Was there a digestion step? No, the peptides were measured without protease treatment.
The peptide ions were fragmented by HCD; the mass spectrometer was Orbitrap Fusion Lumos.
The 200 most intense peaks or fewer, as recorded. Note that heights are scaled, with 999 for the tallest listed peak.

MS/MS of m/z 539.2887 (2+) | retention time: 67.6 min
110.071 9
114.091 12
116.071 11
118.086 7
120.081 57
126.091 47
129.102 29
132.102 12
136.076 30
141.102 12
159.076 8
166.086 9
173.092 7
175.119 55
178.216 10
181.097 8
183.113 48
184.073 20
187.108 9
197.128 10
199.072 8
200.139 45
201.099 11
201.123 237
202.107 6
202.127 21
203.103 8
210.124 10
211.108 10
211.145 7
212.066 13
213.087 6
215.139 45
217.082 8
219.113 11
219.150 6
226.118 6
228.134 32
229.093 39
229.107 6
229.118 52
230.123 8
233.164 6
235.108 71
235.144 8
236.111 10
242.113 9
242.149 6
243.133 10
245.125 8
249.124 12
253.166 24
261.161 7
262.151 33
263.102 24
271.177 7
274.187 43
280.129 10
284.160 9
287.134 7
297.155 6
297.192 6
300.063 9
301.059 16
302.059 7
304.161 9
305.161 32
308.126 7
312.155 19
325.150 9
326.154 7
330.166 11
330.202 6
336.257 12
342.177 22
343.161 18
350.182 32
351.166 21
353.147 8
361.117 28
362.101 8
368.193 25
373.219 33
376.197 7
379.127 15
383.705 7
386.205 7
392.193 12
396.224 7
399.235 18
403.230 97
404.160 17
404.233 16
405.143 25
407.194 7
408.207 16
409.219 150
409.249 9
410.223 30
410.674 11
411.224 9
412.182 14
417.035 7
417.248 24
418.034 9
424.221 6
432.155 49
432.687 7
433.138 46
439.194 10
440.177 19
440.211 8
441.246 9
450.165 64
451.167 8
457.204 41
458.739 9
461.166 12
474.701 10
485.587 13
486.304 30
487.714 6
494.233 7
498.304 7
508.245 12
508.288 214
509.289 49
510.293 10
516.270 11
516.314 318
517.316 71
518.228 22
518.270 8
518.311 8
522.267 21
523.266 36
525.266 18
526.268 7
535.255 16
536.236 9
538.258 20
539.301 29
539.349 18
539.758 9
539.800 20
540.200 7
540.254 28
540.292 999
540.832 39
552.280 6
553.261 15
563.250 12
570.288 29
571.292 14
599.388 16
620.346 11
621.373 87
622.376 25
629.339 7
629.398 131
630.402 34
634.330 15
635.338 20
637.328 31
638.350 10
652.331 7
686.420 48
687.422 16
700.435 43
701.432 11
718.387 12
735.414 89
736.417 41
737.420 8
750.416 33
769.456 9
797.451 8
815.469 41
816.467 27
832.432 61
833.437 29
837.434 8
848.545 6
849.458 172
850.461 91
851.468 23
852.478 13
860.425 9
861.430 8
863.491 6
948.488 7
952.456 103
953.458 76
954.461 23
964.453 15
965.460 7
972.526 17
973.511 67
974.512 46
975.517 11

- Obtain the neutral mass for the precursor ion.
  1076.563 Da, i.e. (m/z − 1.00728) × 2.

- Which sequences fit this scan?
  DLNNLVFSR 0.99

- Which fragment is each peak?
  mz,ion
120.081,F immonium
175.119,y1
201.123,a2
202.127,a2 iso1
211.108,b2-H2O
229.118,b2
230.123,b2 iso1
245.125,y2-NH3
262.151,y2
325.150,b3-H2O
342.177,int. LNN
343.161,b3
392.193,y3-NH3
409.219,y3
410.223,y3 iso1
411.224,y3 iso2
439.194,b4-H2O
440.177,b4-NH3
441.246,int. NNLV
457.204,b4
508.288,y4
509.289,y4 iso1
510.293,y4 iso2
552.280,b5-H2O
553.261,b5-NH3
570.288,b5
571.292,b5 iso1
621.373,y5
622.376,y5 iso1
652.331,b6-NH3
718.387,y6-NH3
735.414,y6
736.417,y6 iso1
737.420,y6 iso2
832.432,y7-NH3
833.437,y7-NH3 iso1
849.458,y7
850.461,y7 iso1
851.468,y7 iso2
852.478,y7 iso3
Probably mixed in: DFESILPTR (2+, m/z 539.28): b2 263.102, y3 373.219, y4 486.304, y5 599.388, y6 686.420